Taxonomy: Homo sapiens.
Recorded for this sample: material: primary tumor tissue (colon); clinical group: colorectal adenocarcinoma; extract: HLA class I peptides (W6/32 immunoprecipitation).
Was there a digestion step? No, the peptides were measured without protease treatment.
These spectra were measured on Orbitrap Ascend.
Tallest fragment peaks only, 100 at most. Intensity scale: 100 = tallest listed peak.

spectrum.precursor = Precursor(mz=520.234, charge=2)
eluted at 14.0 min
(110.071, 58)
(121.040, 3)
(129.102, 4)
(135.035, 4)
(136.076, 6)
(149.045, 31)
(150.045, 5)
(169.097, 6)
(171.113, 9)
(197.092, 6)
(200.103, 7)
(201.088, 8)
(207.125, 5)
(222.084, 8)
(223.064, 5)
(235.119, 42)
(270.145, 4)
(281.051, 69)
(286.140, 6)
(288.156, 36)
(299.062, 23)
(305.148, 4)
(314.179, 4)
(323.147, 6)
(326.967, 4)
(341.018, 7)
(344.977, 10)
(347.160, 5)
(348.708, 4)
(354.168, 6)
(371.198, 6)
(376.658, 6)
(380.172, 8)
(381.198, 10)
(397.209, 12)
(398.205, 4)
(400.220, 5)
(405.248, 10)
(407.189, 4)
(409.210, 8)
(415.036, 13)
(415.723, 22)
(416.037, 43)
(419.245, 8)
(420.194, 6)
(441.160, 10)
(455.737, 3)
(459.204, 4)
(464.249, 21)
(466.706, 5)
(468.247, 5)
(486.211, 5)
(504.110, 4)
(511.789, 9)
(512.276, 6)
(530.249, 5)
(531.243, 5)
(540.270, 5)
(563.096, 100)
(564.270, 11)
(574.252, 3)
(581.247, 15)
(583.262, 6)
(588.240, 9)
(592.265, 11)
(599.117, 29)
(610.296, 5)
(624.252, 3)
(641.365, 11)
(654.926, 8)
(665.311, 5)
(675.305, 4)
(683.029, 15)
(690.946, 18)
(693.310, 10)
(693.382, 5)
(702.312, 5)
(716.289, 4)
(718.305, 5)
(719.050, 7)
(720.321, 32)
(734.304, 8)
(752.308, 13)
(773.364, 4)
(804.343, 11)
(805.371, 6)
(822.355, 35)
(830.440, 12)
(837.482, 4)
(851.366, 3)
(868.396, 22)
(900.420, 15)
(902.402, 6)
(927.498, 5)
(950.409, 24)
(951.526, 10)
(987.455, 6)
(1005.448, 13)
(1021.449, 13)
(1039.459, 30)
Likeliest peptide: HPHSAYEQA [0.99]
Formula: C45H62N14O15; Theoretical neutral mass: 1038.4519 Da; Matched intensity: 23%; Cleavages seen: 7 of 8; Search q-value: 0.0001; Stretches of unproven order: H3-S4
Peak labels:
347.16 y3
902.40 y8
235.12 b2
459.20 b4
530.25 b5
693.31 b6
822.36 b7
950.41 b8
200.10 y2-H2O
201.09 y2-NH3
354.17 b3-H2O
675.31 b6-H2O
804.34 b7-H2O
466.71 b8-H2O²⁺
207.13 a2
665.31 a6
1039.46 parent
110.07 imm. H
136.08 imm. Y
Looks chimeric with: LPHRHPVNA (2+, m/z 520.79): y4 400.22, b5 641.37, y6 693.38, y7 830.44, b7 837.48, y8 927.50, b8 951.53